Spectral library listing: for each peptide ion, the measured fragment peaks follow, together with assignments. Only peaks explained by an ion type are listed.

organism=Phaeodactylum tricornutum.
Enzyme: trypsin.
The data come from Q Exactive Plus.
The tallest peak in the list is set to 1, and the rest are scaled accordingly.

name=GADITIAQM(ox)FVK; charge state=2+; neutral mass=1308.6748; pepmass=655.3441
# Ion m/z	I(rel)	assignment
101.071	0.24	a2
120.080	0.26	immonium F
129.065	0.35	b2
129.102	0.22	y1-H2O
130.086	0.17	y1-NH3
147.112	0.26	y1
172.107	0.07	int(AQ-CO)
187.143	0.19	int(IT-CO)
197.127	0.13	int(IT-H2O)
200.102	0.06	int(AQ)
201.122	0.46	int(DI-CO)
215.138	0.20	int(IT)
229.117	0.12	int(DI)
244.091	1.00	b3
246.180	0.08	y2
268.164	0.32	int(TIA-H2O)
286.174	0.08	int(TIA)
312.153	0.14	int(DIT-H2O)
329.180	0.27	a4
330.162	0.10	int(DIT)
347.137	0.07	int(AQM(ox))
357.174	0.11	b4
393.247	0.13	y3
440.212	0.15	b5-H2O
458.225	0.11	b5
476.286	0.09	y4-CH4SO
540.282	0.11	y4
604.343	0.07	y5-CH4SO
651.315	0.05	y5-NH3
668.338	0.12	y5
675.379	0.32	y6-CH4SO
739.376	0.47	y6
788.462	0.23	y7-CH4SO
852.460	0.24	y7
889.509	0.41	y8-CH4SO
953.507	0.42	y8
Certainty: 0.99

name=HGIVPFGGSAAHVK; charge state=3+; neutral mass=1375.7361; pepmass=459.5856
# Ion m/z	I(rel)	assignment
110.071	0.36	immonium H
115.087	0.05	int(AA-CO)
120.081	0.53	immonium F
129.102	0.66	y1-H2O
130.086	0.12	y1-NH3
131.081	0.06	int(SA-CO)
141.065	0.06	int(SA-H2O)
143.081	0.05	int(AA)
147.112	0.17	y1
159.076	0.15	int(SA)
167.092	0.05	a2
195.087	0.11	b2
197.128	0.10	int(VP)
237.133	0.06	int(HV)
252.650	0.09	b5²⁺
290.158	0.06	b3-H2O
308.170	0.24	b3
379.245	0.07	a4
383.241	0.07	y3
407.238	1.00	b4
454.272	0.06	y4
525.313	0.05	y5
669.364	0.05	y7
726.388	0.19	y8
Certainty: 0.99

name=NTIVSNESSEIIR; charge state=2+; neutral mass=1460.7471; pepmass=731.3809
# Ion m/z	I(rel)	assignment
102.055	0.07	immonium E
158.092	0.06	y1-NH3
169.097	0.04	int(VS-H2O)
175.118	0.41	y1
185.164	0.15	int(IV-CO)
187.107	0.05	int(VS)
187.143	0.08	int(TI-CO)
188.102	0.27	a2
197.128	0.06	int(TI-H2O)
198.087	0.42	b2-H2O
199.180	0.06	int(II-CO)
213.159	0.05	int(IV)
215.138	0.08	int(TI)
216.097	0.60	b2
227.174	0.05	int(II)
244.093	0.05	int(NE)
288.202	0.08	y2
301.186	0.09	a3
311.170	0.38	b3-H2O
329.181	0.36	b3
401.286	0.10	y3
428.251	0.05	b4
617.361	0.06	y5
704.392	0.25	y6
833.431	0.14	y7
947.476	0.21	y8
1016.494	0.05	y9-H2O
1017.488	0.07	y9-NH3
1034.508	1.00	y9
1116.553	0.07	y10-NH3
1133.577	0.86	y10
1246.661	0.17	y11
Certainty: 0.99